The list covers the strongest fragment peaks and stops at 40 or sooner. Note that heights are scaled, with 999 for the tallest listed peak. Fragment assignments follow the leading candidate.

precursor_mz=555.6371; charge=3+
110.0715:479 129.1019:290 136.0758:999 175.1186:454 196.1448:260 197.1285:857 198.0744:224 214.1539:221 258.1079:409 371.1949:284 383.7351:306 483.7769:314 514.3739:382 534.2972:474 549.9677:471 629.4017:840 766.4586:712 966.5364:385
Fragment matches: 175.1186 [y1]; 514.3739 [y4]; 629.4017 [y5]; 766.4586 [y6]; 383.7351 [y6++]; 966.5364 [y8]; 483.7769 [y8++]; 534.2972 [y9++]; 371.1949 [b3]; 214.1539 [a2]; 549.9677 [prec-NH3+++]; 258.1079 [internal EQ]; 110.0715 [immonium H]
Proposed sequence: QLEQVTAEHDILLR
Match confidence: confident, 99%
PTMs: none | Calculated monoisotopic mass: 1663.8893 Da | Error: +0.1 ppm | Bond coverage: 7 of 13 | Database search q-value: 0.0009 | Measured neutral mass: 1663.889 Da

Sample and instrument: Sample details: organism: Medusavirus; material: purified virus particles; extract: whole virion proteins, tryptic digest; genome: AP018495. Digestion was done with trypsin. The mass spectrometer used for acquisition was Q Exactive Plus.